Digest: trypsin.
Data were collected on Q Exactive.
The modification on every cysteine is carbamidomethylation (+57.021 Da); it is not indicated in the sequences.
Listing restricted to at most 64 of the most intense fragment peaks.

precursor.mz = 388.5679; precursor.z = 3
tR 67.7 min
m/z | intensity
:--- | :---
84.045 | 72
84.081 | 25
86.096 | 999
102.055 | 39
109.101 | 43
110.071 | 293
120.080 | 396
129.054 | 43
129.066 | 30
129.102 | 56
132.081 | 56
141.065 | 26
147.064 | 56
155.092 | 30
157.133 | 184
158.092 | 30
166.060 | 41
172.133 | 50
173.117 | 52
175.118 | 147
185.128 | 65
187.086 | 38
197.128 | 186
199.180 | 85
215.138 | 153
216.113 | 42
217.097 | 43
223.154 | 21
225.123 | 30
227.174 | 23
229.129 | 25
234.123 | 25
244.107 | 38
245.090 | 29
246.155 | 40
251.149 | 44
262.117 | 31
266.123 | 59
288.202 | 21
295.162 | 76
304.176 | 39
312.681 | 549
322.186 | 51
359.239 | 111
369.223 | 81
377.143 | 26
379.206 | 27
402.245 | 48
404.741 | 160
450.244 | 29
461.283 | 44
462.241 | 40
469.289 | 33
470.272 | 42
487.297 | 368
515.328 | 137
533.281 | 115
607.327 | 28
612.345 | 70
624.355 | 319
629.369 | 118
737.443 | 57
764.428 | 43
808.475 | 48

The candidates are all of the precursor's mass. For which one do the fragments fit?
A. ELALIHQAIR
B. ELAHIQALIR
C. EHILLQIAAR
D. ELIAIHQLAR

D.

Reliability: 99%
Ion assignments:
y1 175.12
y2 246.16
y3 359.24
y4 487.30
y5 624.36
y5^2+ 312.68
y6 737.44
y6^2+ 369.22
y7 808.48
y7^2+ 404.74
y8^2+ 461.28
y1-NH3 158.09
y2-NH3 229.13
y4-H2O 469.29
y4-NH3 470.27
y5-NH3 607.33
b2-H2O 225.12
a1 102.06
a2 215.14
int(IA-CO) 157.13
int(IA) 185.13
int(LI-CO) 199.18
int(IH-CO) 223.15
int(LI) 227.17
int(IH) 251.15
int(HQ) 266.12
int(AIH) 322.19
int(IHQ) 379.21
int(AIHQ) 450.24
immonium E-H2O 84.05
immonium L/I 86.10
immonium H 110.07